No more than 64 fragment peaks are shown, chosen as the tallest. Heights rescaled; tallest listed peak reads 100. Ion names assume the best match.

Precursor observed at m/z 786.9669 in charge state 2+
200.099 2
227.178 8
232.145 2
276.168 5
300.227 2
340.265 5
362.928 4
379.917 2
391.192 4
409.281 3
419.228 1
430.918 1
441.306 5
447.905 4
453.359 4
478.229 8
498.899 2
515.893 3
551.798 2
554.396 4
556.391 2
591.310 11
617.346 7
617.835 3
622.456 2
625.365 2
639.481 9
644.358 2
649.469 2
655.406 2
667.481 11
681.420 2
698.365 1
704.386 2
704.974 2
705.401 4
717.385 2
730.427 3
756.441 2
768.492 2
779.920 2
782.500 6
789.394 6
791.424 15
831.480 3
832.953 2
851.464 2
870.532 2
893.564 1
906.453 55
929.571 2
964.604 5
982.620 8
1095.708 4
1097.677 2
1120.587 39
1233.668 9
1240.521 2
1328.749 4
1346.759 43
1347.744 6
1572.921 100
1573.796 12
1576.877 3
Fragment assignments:
* 227.178 = b2
* 276.168 = y2
* 340.265 = b3
* 391.192 = y3
* 441.306 = ILK(hib) internal
* 478.229 = y4
* 551.798 = y9-H2O^2
* 554.396 = LILK(hib) internal
* 591.310 = y5
* 617.346 = y10^2
* 639.481 = a5
* 649.469 = b5-H2O
* 667.481 = b5
* 704.386 = y6
* 730.427 = y12^2
* 782.500 = b6
* 791.424 = y7
* 906.453 = y8
* 964.604 = b8-H2O
* 982.620 = b8
* 1095.708 = b9
* 1120.587 = y9
* 1233.668 = y10
* 1328.749 = y11-H2O
* 1346.759 = y11
* 1572.921 = precursor
Call: LLILK(hib)DSLISDTR [probable]
Modified residues: hydroxyisobutyrylation on K5
Formula: C70H125N17O23
Share of listed intensity explained: 79%
Bond coverage: 11 of 12
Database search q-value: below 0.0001
Protein match: Interferon-induced very large GTPase 1 (Gvin1, Q80SU7)
Taxon: Mus musculus

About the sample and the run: The biological material was derived from Mus musculus. Protein digestion was performed with trypsin. Which instrument? timsTOF Pro. Peaks come from MaxQuant's processed lists, in which most multiply charged fragments are given as 1+.